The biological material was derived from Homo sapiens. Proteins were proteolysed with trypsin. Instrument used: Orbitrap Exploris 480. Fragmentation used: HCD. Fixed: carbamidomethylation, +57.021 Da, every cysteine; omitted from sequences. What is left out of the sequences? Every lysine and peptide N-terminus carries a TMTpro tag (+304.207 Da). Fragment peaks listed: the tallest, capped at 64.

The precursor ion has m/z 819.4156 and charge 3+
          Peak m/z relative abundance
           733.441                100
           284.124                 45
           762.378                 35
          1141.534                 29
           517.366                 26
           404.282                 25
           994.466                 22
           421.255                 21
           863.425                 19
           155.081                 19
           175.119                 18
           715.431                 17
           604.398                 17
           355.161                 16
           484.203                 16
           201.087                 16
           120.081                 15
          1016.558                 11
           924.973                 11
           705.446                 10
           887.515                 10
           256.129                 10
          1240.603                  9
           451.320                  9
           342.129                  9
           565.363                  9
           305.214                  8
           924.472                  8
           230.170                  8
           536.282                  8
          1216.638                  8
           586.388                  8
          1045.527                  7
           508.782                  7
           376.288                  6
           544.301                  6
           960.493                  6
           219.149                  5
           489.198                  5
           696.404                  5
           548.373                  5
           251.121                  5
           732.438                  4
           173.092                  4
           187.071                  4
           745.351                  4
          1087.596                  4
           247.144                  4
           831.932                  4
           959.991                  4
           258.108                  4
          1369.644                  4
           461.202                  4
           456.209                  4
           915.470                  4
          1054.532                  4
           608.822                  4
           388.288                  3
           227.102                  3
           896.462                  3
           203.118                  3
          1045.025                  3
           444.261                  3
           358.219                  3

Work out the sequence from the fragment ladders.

Neutral precursor mass: 2455.225 Da, from m/z 819.4156 at charge 3+.

y ladder from the C-terminus, baseline water + proton = 19.018:
y1 175.119: +156.101 = R
y3 421.255: +246.136 = tentatively F + V, order unknown
y4 536.282: +115.027 = D
y6 762.378: +226.096 = tentatively E + P, order unknown
y7 863.425: +101.047 = T
y8 994.466: +131.041 = M
y9 1141.534: +147.068 = F
y10 1240.603: +99.069 = V
y11 1369.644: +129.041 = E
Gap from the last y ion to MH+: 1086.59 = an unread stretch

The b series is read from the N-terminus and starts from a proton (1.007):
b1 404.282: +403.275 = V with the terminal +304.21
b2 517.366: +113.084 = L/I
b3 604.398: +87.032 = S
b4 733.441: +129.043 = E
b6 887.515: +154.074 = tentatively G + P, order unknown
b7 1016.558: +129.043 = E
b8 1087.596: +71.038 = A
b9 1216.638: +129.042 = E

Reading, N- to C-terminus: VLSE(154.074 Da)EAEVFMT(226.096 Da)D(246.136 Da)R (unresolved stretches are given as masses). L = Leu or Ile.

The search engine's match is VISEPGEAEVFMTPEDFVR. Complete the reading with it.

154.074: PG, 154.074 by calculation
226.096: PE, 226.095 by calculation
246.136: FV, 246.137 by calculation
Total: 2455.227 Da calculated, 2455.225 Da from the precursor.

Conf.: almost certain
Peak labels: 733.441: b4; 284.124: int. EPG; 762.378: y6; 1141.534: y9; 517.366: b2; 404.282: b1; 994.466: y8; 421.255: y3; 863.425: y7; 155.081: int. PG; 175.119: y1; 715.431: b4-H2O; 604.398: b3; 355.161: int. PGEA; 484.203: int. PGEAE; 201.087: int. EA; 120.081: F immonium; 1016.558: b7; 705.446: a4; 887.515: b6; 1240.603: y10; 342.129: int. PED; 305.214: tag ion; 536.282: y4; 1216.638: b9; 586.388: b3-H2O; 376.288: a1; 219.149: int. VF-CO; 489.198: int. PEDF; 173.092: int. EA-CO; 187.071: int. GE; 745.351: y6-NH3; 1087.596: b8; 247.144: int. VF; 258.108: int. GEA; 1369.644: y11; 227.102: int. EP